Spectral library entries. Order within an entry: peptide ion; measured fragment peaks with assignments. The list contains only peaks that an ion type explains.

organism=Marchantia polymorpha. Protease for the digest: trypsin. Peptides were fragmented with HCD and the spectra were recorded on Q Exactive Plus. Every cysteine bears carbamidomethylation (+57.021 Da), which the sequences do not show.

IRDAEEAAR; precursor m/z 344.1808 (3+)
102.055 = 76 = imm E
112.087 = 14 = imm R-17
115.087 = 11 = AA-28 internal
143.082 = 6 = AA internal
158.092 = 24 = y1-17
159.077 = 6 = DA-28 internal
159.100 = 10 = y3^2
175.119 = 100 = y1
187.072 = 5 = DA internal
193.113 = 9 = b3^2
229.130 = 19 = y2-17
246.156 = 60 = y2
253.166 = 13 = b2-17
270.193 = 10 = b2
300.169 = 5 = y3-17
317.193 = 84 = y3
368.194 = 5 = b3-17
385.219 = 51 = b3
428.224 = 18 = y4-18
446.236 = 56 = y4
450.220 = 13 = y8-18^2
456.256 = 59 = b4
459.224 = 10 = y8^2
472.214 = 14 = RDAE internal
575.280 = 6 = y5
585.299 = 50 = b5
686.348 = 6 = a6
714.341 = 14 = b6
Chance of being right: 99%

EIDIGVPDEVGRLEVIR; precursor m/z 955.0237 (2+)
112.087 = 4 = imm R-17
175.118 = 32 = y1
197.128 = 3 = VP internal
215.139 = 5 = a2
340.150 = 4 = b3-18
358.162 = 3 = b3
387.271 = 8 = y3
471.299 = 5 = y8^2
510.254 = 4 = b5-18
528.265 = 7 = b5
535.817 = 35 = y9^2
627.335 = 8 = b6
641.860 = 8 = y11^2
719.904 = 5 = y13^2
776.443 = 100 = y14^2
833.958 = 7 = y15^2
890.495 = 9 = y16^2
946.015 = 67 = precursor-18^2
1070.612 = 4 = y9
1265.680 = 14 = y11-17
1282.703 = 9 = y11
1421.747 = 4 = y13-17
1522.777 = 4 = b14
1734.898 = 8 = b16
Chance of being right: 99%

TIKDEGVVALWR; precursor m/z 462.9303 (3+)
102.055 = 3 = imm E
143.118 = 18 = VA-28 internal
157.133 = 8 = AL-28 internal
158.092 = 4 = y1-17
159.091 = 9 = imm W
171.112 = 12 = VA internal
175.119 = 23 = y1
185.128 = 2 = AL internal
187.144 = 22 = a2
215.138 = 6 = b2
237.644 = 3 = y3^2
244.129 = 8 = KD internal
300.170 = 2 = LW internal
302.097 = 5 = DEG internal
322.697 = 3 = y5^2
344.170 = 13 = y2-17
361.197 = 32 = y2
373.170 = 4 = KDE internal
401.166 = 7 = DEGV internal
430.190 = 12 = KDEG internal
457.255 = 3 = b9^2
458.259 = 5 = b4
474.282 = 46 = y3
528.293 = 2 = y4-17
545.318 = 100 = y4
586.821 = 3 = y10^2
715.398 = 3 = a7
725.376 = 5 = b7-18
743.391 = 24 = b7
Chance of being right: 99%

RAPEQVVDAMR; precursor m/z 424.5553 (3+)
101.071 = 20 = imm Q
102.055 = 14 = imm E
158.092 = 9 = y1-17
163.102 = 8 = b3^2
175.119 = 62 = y1
215.102 = 5 = VD internal
227.624 = 13 = b4^2
228.146 = 29 = b2
283.143 = 24 = b5-17^2
289.131 = 8 = y2-17
291.653 = 11 = b5^2
296.149 = 5 = y5^2
306.159 = 7 = y2
377.195 = 63 = y3
426.242 = 9 = a4
454.240 = 59 = b4
475.195 = 5 = y4-17
492.222 = 92 = y4
554.306 = 12 = a5
582.298 = 100 = b5
591.291 = 84 = y5
653.368 = 22 = a6
664.338 = 6 = b6-17
681.365 = 34 = b6
690.361 = 28 = y6
Chance of being right: 99%